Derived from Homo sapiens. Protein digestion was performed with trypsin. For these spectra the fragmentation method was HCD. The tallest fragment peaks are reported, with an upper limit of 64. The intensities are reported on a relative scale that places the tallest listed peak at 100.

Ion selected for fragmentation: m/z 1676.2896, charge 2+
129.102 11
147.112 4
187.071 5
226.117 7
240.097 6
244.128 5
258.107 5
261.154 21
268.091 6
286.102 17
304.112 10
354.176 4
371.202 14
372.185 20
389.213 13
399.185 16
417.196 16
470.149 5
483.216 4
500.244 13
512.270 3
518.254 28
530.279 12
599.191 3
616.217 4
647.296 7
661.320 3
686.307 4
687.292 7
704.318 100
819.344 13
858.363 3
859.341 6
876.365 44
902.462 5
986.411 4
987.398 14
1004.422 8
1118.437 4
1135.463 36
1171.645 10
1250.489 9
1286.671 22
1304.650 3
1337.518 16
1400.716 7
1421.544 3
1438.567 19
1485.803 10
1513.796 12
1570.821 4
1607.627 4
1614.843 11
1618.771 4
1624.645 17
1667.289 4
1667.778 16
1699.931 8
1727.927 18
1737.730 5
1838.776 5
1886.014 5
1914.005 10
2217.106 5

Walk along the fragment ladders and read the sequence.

In neutral form, the 2+ precursor at m/z 1676.2896 has a mass of 3350.565 Da.

y ions read from the C-terminal end; the starting point is water plus a proton (19.018):
y1 147.112: +128.094 = K
y2 261.154: +114.042 = N
y3 389.213: +128.059 = Q
y4 518.254: +129.041 = E
y5 647.296: +129.042 = E
y6 704.318: +57.022 = G
y7 819.344: +115.026 = D
y8 876.365: +57.021 = G
y9 1004.422: +128.057 = Q
y10 1135.463: +131.041 = M
y11 1250.489: +115.026 = D
y12 1337.518: +87.029 = S
y13 1438.567: +101.049 = T
y14 1624.645: +186.078 = W
y15 1737.730: +113.085 = L/I
y16 1838.776: +101.046 = T
Subtracting the last y ion from MH+: 1512.80 = a gap, left open

We read the b series from the N-terminus, starting from a proton (1.007):
b? 304.112: +303.105 = a gap, left open
b? 417.196: +113.084 = L/I
b? 530.279: +113.083 = L/I
b? 661.320: +131.041 = M
b? 902.462: +241.142 = possibly L/I + Q (order not shown)
b? 1171.645: +269.183 = possibly L/I + R (order not shown)
b? 1286.671: +115.026 = D
b? 1400.716: +114.045 = N
b? 1513.796: +113.080 = L/I
b? 1614.843: +101.047 = T
b? 1727.927: +113.084 = L/I
b? 1914.005: +186.078 = W
b? 2217.106: +303.101 = a gap, left open

The steps fix [303.105]LLM[241.142][269.183]DNLTLWTSDMQGDGEEQNK, where a mass stands for residues that they leave open. L stands for leucine or isoleucine, which have the same mass.

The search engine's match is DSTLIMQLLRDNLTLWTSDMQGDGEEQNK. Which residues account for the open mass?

The gap of 303.105 is DST, calculated 303.107.
The gap of 241.142 is QL, calculated 241.143.
The gap of 269.183 is LR, calculated 269.185.
Calculated mass 3350.576 Da; observed 3350.565 Da.

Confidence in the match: 99%
Explained peaks: 129.102 y(1)-H2O | 147.112 y(1) | 187.071 int. GE | 240.097 int. EQ-H2O | 244.128 y(2)-NH3 | 258.107 int. EQ | 261.154 y(2) | 286.102 b(3)-H2O | 304.112 b(3) | 371.202 y(3)-H2O | 372.185 y(3)-NH3 | 389.213 y(3) | 399.185 b(4)-H2O | 417.196 b(4) | 500.244 y(4)-H2O | 512.270 b(5)-H2O | 518.254 y(4) | 530.279 b(5) | 647.296 y(5) | 661.320 b(6) | 686.307 y(6)-H2O | 687.292 y(6)-NH3 | 704.318 y(6) | 819.344 y(7) | 858.363 y(8)-H2O | 859.341 y(8)-NH3 | 876.365 y(8) | 902.462 b(8) | 986.411 y(9)-H2O | 987.398 y(9)-NH3 | 1004.422 y(9) | 1118.437 y(10)-NH3 | 1135.463 y(10) | 1171.645 b(10) | 1250.489 y(11) | 1286.671 b(11) | 1337.518 y(12) | 1400.716 b(12) | 1421.544 y(13)-NH3 | 1438.567 y(13) | 1485.803 a(13) | 1513.796 b(13) | 1607.627 y(14)-NH3 | 1614.843 b(14) | 1618.771 y(28)++ | 1624.645 y(14) | 1667.289 p-H2O++ | 1667.778 p-NH3++ | 1699.931 a(15) | 1727.927 b(15) | 1737.730 y(15) | 1838.776 y(16) | 1886.014 a(16) | 1914.005 b(16) | 2217.106 b(19)